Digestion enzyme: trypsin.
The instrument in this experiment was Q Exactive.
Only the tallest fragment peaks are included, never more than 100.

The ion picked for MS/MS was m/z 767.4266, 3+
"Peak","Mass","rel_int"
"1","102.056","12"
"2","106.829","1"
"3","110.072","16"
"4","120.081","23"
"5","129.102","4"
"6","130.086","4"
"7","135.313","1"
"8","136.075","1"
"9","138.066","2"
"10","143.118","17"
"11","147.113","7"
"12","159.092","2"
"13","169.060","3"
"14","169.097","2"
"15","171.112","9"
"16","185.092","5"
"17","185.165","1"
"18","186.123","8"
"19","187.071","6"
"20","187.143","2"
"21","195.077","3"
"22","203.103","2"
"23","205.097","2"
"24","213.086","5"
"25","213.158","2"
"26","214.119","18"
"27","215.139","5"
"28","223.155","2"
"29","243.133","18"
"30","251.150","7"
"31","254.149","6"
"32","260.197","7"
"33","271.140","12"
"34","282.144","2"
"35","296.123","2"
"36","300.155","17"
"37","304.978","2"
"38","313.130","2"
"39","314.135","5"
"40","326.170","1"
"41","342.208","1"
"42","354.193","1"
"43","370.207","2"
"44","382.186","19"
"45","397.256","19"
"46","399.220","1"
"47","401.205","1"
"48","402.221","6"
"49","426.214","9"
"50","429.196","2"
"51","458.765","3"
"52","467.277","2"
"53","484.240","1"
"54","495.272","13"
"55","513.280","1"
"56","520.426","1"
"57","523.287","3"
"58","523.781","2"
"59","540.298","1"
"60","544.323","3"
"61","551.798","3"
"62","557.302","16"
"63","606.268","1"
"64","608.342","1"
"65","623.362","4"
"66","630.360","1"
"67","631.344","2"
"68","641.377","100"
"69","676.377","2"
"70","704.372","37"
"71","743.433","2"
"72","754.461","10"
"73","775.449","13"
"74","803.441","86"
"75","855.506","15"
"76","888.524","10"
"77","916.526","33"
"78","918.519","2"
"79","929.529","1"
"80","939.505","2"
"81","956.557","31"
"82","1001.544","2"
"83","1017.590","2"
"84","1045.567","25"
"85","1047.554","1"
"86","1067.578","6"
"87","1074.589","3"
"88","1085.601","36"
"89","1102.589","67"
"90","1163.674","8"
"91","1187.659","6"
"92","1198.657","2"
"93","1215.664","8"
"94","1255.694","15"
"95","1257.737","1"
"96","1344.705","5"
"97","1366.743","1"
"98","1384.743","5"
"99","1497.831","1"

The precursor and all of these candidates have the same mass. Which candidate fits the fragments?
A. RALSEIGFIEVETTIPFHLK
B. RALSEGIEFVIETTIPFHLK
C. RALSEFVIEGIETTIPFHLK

Choice C (RALSEFVIEGIETTIPFHLK). Counting the matched b and y ions gives 13 for A, 15 for B and 25 for C.

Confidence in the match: 99%
Interpreted peaks:
- 147.11: y1 +K
- 260.20: y2 +L
- 397.26: y3 +H
- 544.32: y4 +F
- 641.38: y5 +P
- 754.46: y6 +I
- 855.51: y7 +T
- 956.56: y8 +T
- 1085.60: y9 +E
- 1255.69: y11 +GI
- 1384.74: y12 +E
- 1497.83: y13 +I
- 557.30: b5
- 704.37: b6 +F
- 803.44: b7 +V
- 402.22: b7(2+)
- 916.53: b8 +I
- 458.77: b8(2+)
- 1045.57: b9 +E
- 523.29: b9(2+)
- 1102.59: b10 +G
- 551.80: b10(2+)
- 1215.66: b11 +I
- 608.34: b11(2+)
- 1344.71: b12 +E
- 129.10: y1-H2O
- 130.09: y1-NH3
- 1067.58: y9-H2O
- 1366.74: y12-H2O
- 676.38: a6
- 775.45: a7
- 888.52: a8
- 1074.59: a10
- 143.12: int. GI-CO
- 169.06: int. EG-H2O
- 171.11: int. GI
- 185.09: int. TT-H2O
- 185.17: int. VI-CO
- 187.07: int. EG
- 187.14: int. TI-CO
- 203.10: int. TT
- 213.16: int. VI
- 215.14: int. TI
- 223.16: int. HL-CO
- 243.13: int. IE
- 251.15: int. HL
- 282.14: int. IEG-H2O
- 300.16: int. IEG
- 382.19: int. PFH
- 401.21: int. ALSE
- 429.20: int. EGIE
- 495.27: int. IPFH
- 102.06: E immonium
- 110.07: H immonium
- 120.08: F immonium